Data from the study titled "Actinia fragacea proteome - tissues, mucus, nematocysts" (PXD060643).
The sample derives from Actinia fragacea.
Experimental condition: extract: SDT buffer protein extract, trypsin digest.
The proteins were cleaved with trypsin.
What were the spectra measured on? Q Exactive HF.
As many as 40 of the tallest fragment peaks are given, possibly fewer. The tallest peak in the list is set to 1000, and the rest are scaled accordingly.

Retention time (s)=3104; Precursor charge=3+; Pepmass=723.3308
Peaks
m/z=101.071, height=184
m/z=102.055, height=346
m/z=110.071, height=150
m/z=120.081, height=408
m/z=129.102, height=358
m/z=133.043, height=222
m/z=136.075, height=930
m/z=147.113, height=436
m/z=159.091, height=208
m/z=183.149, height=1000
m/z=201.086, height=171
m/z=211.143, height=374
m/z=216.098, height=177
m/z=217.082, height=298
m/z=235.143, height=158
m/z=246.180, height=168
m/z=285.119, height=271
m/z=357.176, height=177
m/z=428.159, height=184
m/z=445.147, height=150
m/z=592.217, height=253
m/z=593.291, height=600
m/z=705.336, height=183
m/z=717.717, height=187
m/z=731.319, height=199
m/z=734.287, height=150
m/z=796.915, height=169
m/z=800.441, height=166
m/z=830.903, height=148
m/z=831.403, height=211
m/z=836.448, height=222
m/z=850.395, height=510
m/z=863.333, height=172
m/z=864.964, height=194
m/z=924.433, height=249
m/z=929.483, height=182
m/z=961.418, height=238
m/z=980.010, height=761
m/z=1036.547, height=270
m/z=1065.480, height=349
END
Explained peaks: 147.113 -> y1 | 593.291 -> y5 | 850.395 -> y8 | 1065.480 -> y10 | 217.082 -> b2 | 731.319 -> b7 | 129.102 -> y1-H2O | 961.418 -> y9-NH3 | 101.071 -> immonium Q | 102.055 -> immonium E | 120.081 -> immonium F | 133.043 -> immonium C(cam)
First choice: TDTDANIC(+57.02)VISQGAEPDSFK 90%
Modifications: carbamidomethylation on C8 | Explained intensity: 35% | Bond coverage: 6 of 19